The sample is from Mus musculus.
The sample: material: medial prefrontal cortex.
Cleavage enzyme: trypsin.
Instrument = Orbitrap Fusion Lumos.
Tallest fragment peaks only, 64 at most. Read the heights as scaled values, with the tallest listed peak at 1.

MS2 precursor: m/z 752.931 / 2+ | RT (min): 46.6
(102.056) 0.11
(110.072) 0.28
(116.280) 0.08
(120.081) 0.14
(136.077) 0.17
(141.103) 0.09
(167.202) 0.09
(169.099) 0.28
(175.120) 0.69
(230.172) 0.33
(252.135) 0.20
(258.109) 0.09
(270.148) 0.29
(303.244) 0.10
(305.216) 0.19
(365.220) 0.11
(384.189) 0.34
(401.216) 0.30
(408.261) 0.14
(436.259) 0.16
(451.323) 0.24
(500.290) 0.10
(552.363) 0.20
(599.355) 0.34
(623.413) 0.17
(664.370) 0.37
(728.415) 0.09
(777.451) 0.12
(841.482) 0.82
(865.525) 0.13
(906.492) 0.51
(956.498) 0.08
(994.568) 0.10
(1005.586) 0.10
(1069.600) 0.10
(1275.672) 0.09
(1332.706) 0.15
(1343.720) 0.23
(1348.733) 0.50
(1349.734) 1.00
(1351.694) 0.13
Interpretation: [TMTpro]-MLDLEVVPER
Probability: 0.90
Modified residues: a TMTpro tag on the N-terminus
Formula: C60[13C]7H114N14[15N]2O20S
Intensity explained: 46%
Bonds covered: 8 of 9
Organism: Mus musculus
Residues whose order the peaks leave open: P8-E9
Peak assignments: 102.056 immonium E, 175.120 y1, 305.216 whole tag, 384.189 y3-NH3, 401.216 y3, 408.261 a1, 436.259 b1, 500.290 y4, 599.355 y5, 664.370 b3, 777.451 b4, 841.482 y7, 906.492 b5, 956.498 y8, 1005.586 b6, 1069.600 y9